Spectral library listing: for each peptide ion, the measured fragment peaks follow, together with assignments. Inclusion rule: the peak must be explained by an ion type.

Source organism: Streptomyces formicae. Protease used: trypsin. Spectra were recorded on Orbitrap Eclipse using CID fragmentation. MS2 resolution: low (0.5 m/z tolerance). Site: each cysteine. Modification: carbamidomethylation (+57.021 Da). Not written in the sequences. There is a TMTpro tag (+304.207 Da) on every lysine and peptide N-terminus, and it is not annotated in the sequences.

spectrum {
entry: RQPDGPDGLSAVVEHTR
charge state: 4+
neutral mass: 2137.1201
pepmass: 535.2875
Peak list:
207.1=36 "y3 2+"
276.1=71 "y2"
321.1=111 "y5 2+"
370.6=89 "y6 2+"
401.3=267 "b4 2+"
406.3=85 "y7 2+"
413.2=218 "y3"
414.2=51 "y3 isotope"
449.7=94 "y8 2+"
542.2=335 "y4"
564.2=235 "b8 2+"
620.8=265 "b9 2+"
641.4=674 "y5"
642.3=146 "y5 isotope"
655.3=402 "b16 3+ or b10-H2O 2+"
664.3=276 "b10 2+"
669.3=145 "y13 2+ or b3-NH3"
690.8=87 "b11-H2O 2+"
699.8=999 "b11 2+"
740.4=189 "y6"
741.4=44 "y6 isotope"
749.4=576 "b12 2+"
798.9=82 "b13 2+"
811.4=53 "y7"
863.4=53 "b14 2+"
898.4=35 "y8"
}
ID confidence: 99%

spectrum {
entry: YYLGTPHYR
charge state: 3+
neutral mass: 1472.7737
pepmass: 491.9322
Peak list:
286.6=165 "y4 2+"
338.2=29 "y2"
365.7=27 "y6 2+"
401.2=54 "b4 2+"
422.3=26 "y7 2+"
451.7=65 "b5 2+"
468.3=44 "b1"
475.2=39 "y3"
486.1=999 "p-H2O 3+"
572.3=295 "y4"
573.3=66 "y4 isotope"
631.4=223 "b2"
632.4=42 "b2 isotope"
673.4=32 "y5"
712.4=44 "y6-H2O"
730.4=103 "y6"
731.3=35 "y6 isotope"
744.4=84 "b3"
745.4=26 "b3 isotope"
801.4=113 "b4"
802.4=26 "b4 isotope"
825.5=38 "y7-H2O"
902.5=62 "b5"
903.5=16 "b5 isotope"
}
ID confidence: 99%

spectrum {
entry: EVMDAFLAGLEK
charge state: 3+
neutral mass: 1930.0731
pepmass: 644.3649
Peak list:
451.3=693 "y1"
452.3=104 "y1 isotope"
499.3=208 "b6 2+"
555.8=446 "b7 2+"
562.4=79 "y2-H2O"
580.4=993 "y2"
581.3=158 "y2 isotope"
591.3=696 "b8 2+"
619.8=999 "b9 2+"
676.4=807 "b10 2+"
693.4=131 "y3"
694.5=41 "y3 isotope"
740.9=554 "b11 2+"
750.5=322 "y4"
822.4=95 "a5"
850.5=87 "b5"
997.5=88 "b6"
998.4=31 "b6 isotope"
1110.5=62 "b7"
1181.6=25 "b8"
1238.6=30 "b9"
}
ID confidence: 99%